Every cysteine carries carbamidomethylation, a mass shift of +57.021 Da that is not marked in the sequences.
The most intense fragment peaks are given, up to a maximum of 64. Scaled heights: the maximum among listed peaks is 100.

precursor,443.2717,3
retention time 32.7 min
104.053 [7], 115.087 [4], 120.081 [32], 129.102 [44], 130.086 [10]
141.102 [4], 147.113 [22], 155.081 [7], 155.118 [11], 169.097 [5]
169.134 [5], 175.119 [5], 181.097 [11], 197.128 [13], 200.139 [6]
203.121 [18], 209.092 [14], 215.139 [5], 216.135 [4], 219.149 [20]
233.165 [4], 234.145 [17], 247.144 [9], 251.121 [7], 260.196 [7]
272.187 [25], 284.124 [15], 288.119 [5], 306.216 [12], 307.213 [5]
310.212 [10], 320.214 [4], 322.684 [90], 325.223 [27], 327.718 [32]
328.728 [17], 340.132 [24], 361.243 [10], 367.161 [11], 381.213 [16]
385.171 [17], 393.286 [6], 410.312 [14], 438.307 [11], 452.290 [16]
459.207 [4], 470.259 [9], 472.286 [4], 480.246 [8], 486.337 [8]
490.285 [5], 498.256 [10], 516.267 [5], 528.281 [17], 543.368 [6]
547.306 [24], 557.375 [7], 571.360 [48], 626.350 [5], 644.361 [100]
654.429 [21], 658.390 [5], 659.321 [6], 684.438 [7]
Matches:
#1 FVKPVIPGETLK: 0.99
Mods: none | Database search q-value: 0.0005 | Source protein: Peroxisomal multifunctional enzyme type 2 (PSYICH_LOCUS8535, A0A9P0GF57) | Taxon: Psylliodes chrysocephalus | Neutral mass: 1326.793 Da
Fragment assignments: 120.081 = F immonium, 129.102 = y1-H2O, 130.086 = y1-NH3, 147.113 = y1, 155.081 = int PG, 169.134 = int PV-CO, 197.128 = int PV, 215.139 = int TL, 219.149 = a2, 247.144 = b2, 260.196 = y2, 284.124 = int PGE, 288.119 = int GET, 310.212 = int PVI, 322.684 = y6^2, 325.223 = int VKP, 361.243 = y3, 385.171 = int PGET, 438.307 = int KPVI, 472.286 = b4, 490.285 = y4, 498.256 = int PGETL, 543.368 = a5, 547.306 = y5, 571.360 = b5, 626.350 = y6-H2O, 644.361 = y6, 684.438 = b6

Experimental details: The sample under study is from Psylliodes chrysocephalus. Experimental condition: material: whole body, adult females (pool of 4). Protein cleavage by trypsin. Acquisition details: instrument Q Exactive, fragmentation HCD.